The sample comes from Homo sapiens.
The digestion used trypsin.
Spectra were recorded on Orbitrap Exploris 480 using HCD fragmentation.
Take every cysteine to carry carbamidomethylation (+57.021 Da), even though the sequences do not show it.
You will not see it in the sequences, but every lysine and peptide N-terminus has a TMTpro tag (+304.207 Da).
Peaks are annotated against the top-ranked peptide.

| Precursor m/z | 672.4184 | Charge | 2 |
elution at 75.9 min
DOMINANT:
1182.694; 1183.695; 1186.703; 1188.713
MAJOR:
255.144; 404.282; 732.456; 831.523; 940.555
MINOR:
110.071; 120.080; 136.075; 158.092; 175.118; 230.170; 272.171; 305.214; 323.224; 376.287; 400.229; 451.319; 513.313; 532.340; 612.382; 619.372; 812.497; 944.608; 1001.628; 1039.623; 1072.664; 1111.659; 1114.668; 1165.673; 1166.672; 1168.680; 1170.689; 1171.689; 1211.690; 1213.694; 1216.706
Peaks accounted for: 175.12 y1, 272.17 y2, 400.23 y4, 513.31 y5, 612.38 y6, 812.50 y8, 940.56 y9, 404.28 b1, 532.34 b2, 619.37 b3, 732.46 b4, 831.52 b5, 944.61 b6, 1001.63 b7, 1072.66 b8, 158.09 y1-17, 255.14 y2-17, 376.29 a1, 305.21 intact tag
What it could be:
1. VQSLVLGAPR [confident]
Formula: C54[13C]7H107N15[15N]2O16; Theoretical neutral mass: 1342.8257 Da; Precursor error: -2.6 ppm; Matched intensity: 33%; Backbone bonds with an ion: 9 of 9; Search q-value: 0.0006; Measured neutral mass: 1342.822 Da